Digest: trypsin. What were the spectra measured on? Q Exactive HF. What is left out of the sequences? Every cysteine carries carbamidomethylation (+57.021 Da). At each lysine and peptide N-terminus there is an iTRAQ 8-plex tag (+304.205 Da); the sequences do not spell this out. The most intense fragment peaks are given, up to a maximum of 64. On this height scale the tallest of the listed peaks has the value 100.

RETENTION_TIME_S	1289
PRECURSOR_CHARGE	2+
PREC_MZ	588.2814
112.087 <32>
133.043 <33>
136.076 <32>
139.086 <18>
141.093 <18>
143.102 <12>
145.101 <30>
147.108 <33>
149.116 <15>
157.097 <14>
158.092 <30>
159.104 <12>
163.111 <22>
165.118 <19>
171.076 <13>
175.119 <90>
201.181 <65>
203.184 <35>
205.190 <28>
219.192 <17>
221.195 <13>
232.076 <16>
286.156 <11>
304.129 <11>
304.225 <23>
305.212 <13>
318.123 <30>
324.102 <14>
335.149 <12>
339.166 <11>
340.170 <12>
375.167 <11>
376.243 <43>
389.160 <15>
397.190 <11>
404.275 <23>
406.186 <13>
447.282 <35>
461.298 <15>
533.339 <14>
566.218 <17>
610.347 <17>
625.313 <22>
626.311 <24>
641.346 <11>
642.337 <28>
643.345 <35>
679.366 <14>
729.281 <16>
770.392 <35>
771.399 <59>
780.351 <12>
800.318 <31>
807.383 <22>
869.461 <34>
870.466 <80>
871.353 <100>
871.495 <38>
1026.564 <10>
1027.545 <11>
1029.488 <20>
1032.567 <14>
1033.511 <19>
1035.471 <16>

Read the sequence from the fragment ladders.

The neutral mass calculated from the precursor m/z 588.2814 and charge 2+ is 1174.548 Da.

y ions: C-terminus first, starting mass water plus a proton (19.018):
y1 175.119: +156.101 = R
y2 335.149: +160.030 = C(+57.02)
y3 406.186: +71.037 = A
y4 566.218: +160.032 = C(+57.02)
y5 729.281: +163.063 = Y
y6 800.318: +71.037 = A
Between the last y ion and the whole peptide (MH+): 375.24 = A with the terminal +304.21

b series, read from the N-terminus, starting from a proton (1.007):
b1 376.243: +375.236 = A with the terminal +304.21
b2 447.282: +71.039 = A
b3 610.347: +163.065 = Y
b4 770.392: +160.045 = C(+57.02)
From the final b ion to the full peptide (MH+, water subtracted): 387.15 = residues not identified by this step

The matched peptide reads AAYCACR and has a calculated mass of 1174.553 Da.

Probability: 0.99
Assignments: 175.119 (y_1), 335.149 (y_2), 406.186 (y_3), 566.218 (y_4), 729.281 (y_5), 800.318 (y_6), 376.243 (b_1), 447.282 (b_2), 610.347 (b_3), 770.392 (b_4), 158.092 (y_1-NH3), 318.123 (y_2-NH3), 389.160 (y_3-NH3), 112.087 (imm(R-NH3)), 133.043 (imm(C(cam))), 136.076 (imm(Y)), 305.212 (intact tag)